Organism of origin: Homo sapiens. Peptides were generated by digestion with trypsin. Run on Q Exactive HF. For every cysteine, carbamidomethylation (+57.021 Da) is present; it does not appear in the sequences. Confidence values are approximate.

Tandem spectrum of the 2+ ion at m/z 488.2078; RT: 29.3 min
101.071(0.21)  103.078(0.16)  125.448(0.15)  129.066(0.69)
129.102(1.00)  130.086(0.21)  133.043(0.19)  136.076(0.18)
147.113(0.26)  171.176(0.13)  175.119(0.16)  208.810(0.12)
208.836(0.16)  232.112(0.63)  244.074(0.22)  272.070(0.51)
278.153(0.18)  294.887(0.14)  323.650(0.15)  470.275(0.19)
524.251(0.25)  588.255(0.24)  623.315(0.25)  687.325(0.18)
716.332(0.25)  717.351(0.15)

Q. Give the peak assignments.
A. 147.113: y1+ +K; 278.153: y2+ +M; 588.255: y4+ +YM(ox); 687.325: y5+ +V; 129.102: y1-H2O+; 130.086: y1-NH3+; 524.251: y4-CH4SO+; 272.070: b2-NH3+; 101.071: a1+; 133.043: immonium C(cam); 136.076: immonium Y

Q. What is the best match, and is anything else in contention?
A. QCVYM(ox)MK, 0.95

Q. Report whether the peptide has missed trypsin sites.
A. None.